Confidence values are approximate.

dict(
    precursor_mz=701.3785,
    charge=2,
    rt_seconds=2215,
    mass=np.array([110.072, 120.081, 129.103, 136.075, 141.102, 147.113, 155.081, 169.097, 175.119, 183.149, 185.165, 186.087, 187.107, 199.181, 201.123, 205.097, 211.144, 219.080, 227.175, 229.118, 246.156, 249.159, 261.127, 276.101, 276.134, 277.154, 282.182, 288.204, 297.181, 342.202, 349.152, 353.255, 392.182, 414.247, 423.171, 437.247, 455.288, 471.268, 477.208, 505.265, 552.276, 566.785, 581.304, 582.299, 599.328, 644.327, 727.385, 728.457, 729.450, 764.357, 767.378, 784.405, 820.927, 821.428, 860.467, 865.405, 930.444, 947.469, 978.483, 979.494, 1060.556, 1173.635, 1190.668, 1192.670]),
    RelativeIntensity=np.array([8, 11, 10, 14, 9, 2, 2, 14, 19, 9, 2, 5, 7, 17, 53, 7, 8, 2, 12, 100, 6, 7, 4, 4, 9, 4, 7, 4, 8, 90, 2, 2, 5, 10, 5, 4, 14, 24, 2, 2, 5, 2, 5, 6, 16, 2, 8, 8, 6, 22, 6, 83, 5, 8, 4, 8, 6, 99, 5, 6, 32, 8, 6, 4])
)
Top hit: DILLYGQQGPAAR
Reliability: firm
Modified residues: none
Formula: C62H100N18O19
Monoisotopic mass: 1400.7412 Da
Source protein: Soluble lytic murein transglycosylase SdpA (sdpA, A0A0H3C7P1)
Position in protein: 211-223
Protein's organism: Caulobacter vibrioides
Observed mass: 1400.742 Da
Peptide ends: one end was not made by the enzyme
Residues whose order the peaks leave open: D1-I2, P10-A11
Peak identities: y1 +R (175.119) | y2 +A (246.156) | y4 +PA (414.247) | y5 +G (471.268) | y6 +Q (599.328) | y7 +Q (727.385) | y8 +G (784.405) | y9 +Y (947.469) | y10 +L (1060.556) | y11 +L (1173.635) | b2 +DI (229.118) | b3 +L (342.202) | b4 +L (455.288) | y6-NH3 (582.299) | y8-NH3 (767.378) | y9-NH3 (930.444) | a2 (201.123) | int(PA-CO) (141.102) | int(GP) (155.081) | int(PA) (169.097) | int(GQ) (186.087) | int(IL-CO) (199.181) | int(IL) (227.175) | int(LY-CO) (249.159) | int(LY) (277.154) | int(YGQ) (349.152) | int(YGQQ) (477.208) | imm Y (136.075)

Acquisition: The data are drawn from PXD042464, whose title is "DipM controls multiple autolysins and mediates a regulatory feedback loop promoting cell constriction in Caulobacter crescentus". Sample: Caulobacter vibrioides. The sample: strain: NA1000 derivative; material: cells; extract: anti-FLAG co-immunoprecipitation after formaldehyde crosslinking. Enzyme used for proteolysis: trypsin. MS instrument: Q Exactive Plus | fragmentation: HCD.